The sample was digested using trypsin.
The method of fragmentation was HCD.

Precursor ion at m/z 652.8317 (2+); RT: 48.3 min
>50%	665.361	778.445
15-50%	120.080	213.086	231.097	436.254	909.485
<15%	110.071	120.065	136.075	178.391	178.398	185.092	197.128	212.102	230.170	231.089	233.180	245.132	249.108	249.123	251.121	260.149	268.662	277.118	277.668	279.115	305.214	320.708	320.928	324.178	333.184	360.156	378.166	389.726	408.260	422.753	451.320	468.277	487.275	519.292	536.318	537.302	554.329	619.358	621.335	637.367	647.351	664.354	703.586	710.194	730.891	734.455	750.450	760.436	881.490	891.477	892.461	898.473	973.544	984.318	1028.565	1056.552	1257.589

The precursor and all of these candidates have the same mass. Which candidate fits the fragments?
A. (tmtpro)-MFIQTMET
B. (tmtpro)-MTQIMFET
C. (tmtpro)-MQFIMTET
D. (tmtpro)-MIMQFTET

B
The number of matched b and y ions is 4 for A, 8 for B, 4 for C and 4 for D.

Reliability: 99%
Fragment assignments: y1 = 120.065 | y2 = 249.108 | b1 = 436.254 | b2 = 537.302 | b3 = 665.361 | b4 = 778.445 | b5 = 909.485 | b6 = 1056.552 | y2-H2O = 231.097 | y3-H2O = 378.166 | b2-H2O = 519.292 | b3-H2O = 647.351 | b4-H2O = 760.436 | b5-H2O = 891.477 | b5-NH3 = 892.461 | a1 = 408.260 | a3 = 637.367 | a4 = 750.450 | a5 = 881.490 | a6 = 1028.565 | int IM = 245.132 | int FE-CO = 249.123 | int MF-CO = 251.121 | int FE = 277.118 | int MF = 279.115 | Imm-F = 120.080 | cleaved tag = 305.214